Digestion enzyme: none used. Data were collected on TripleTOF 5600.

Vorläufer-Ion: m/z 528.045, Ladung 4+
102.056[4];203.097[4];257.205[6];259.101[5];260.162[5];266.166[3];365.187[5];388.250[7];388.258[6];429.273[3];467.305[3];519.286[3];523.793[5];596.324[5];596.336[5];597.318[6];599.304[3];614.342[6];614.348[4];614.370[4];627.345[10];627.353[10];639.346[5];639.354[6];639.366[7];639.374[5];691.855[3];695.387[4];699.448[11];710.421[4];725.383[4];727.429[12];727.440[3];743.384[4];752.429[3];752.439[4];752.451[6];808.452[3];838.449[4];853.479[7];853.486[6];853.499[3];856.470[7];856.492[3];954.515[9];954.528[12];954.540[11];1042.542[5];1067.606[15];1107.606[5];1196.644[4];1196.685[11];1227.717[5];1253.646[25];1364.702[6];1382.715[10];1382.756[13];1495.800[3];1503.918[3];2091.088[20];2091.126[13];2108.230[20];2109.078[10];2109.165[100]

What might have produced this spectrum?
* KKVEELEGEITTLNHKLQ - 99%

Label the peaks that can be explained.
102.06 is imm(E) | 257.21 is b2 | 260.16 is y2 | 365.19 is int(LNH) | 388.26 is y3 | 429.27 is int(ITTL) | 467.31 is b4-H2O | 523.79 is precursor-NH3⁴⁺ | 596.34 is b5-H2O | 597.32 is b5-NH3 | 614.35 is b5 | 627.35 is y11²⁺ | 639.35 is y5 | 691.86 is y12²⁺ | 710.42 is b6-NH3 | 727.44 is b6 | 752.44 is y6 | 838.45 is b7-H2O | 853.49 is y7 | 856.47 is b7 | 954.54 is y8 | 1042.54 is b9 | 1067.61 is y9 | 1196.64 is y10 | 1253.65 is y11 | 1364.70 is y12-H2O | 1382.72 is y12 | 1495.80 is y13 | 2109.17 is precursor

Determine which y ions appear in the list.
y2, y3, y5, y6, y7, y8, y9, y10, y11, y12 and y13.

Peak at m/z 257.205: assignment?
At m/z 257.205: b2, corresponding to the first 2 residues (KK), charge 1+.

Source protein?
Bone marrow stromal antigen 2 (BST2, Q10589), residues 111 to 128.

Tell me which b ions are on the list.
b2, b5, b6, b7 and b9.